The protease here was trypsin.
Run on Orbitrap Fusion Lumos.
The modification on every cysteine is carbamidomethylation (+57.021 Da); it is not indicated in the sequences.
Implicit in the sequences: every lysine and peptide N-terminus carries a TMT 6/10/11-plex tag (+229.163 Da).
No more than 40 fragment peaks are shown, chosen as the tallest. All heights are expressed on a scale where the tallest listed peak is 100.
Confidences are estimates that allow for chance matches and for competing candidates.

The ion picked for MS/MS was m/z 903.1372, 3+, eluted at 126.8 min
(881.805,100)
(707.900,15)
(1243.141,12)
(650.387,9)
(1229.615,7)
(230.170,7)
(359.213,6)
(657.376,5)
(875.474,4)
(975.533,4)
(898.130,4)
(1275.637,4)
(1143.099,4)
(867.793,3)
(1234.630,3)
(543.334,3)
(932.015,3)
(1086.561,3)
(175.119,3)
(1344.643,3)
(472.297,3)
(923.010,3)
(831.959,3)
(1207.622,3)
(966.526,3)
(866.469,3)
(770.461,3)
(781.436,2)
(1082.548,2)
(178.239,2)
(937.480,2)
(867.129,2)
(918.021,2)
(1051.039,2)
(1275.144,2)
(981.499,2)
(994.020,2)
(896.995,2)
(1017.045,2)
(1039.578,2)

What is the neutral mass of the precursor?
That works out to 2706.390 Da: (m/z − 1.00728) × 3.

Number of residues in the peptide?
20 residues in total.

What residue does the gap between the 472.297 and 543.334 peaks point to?
The gap equals 71.037 and corresponds to alanine (A), which has a residue mass of 71.037.

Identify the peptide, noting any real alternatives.
ELANLGKDDFTSLSM[Oxidation]VSYSR
Confidence in the match: very high, 99%

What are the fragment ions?
175.119 [y1] | 359.213 [b1] | 472.297 [b2] | 543.334 [b3] | 657.376 [b4] | 770.461 [b5] | 650.387 [b8++] | 707.900 [b9++] | 781.436 [b10++] | 831.959 [b11++] | 875.474 [b12++] | 932.015 [b13++] | 975.533 [b14++] | 981.499 [y9-CH4SO] | 1082.548 [y10-CH4SO] | 1229.615 [y11-CH4SO] | 1344.643 [y12-CH4SO] | 866.469 [b12-H2O++] | 923.010 [b13-H2O++] | 966.526 [b14-H2O++] | 881.805 [precursor-CH4SO+++] | 230.170 [intact tag]

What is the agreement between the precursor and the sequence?
That is an error of -1.6 ppm, since the calculated m/z is 903.1386.

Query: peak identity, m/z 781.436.
The annotation at m/z 781.436 is b10++, which stands for the first 10 residues (ELANLGKDDF), charge 2+.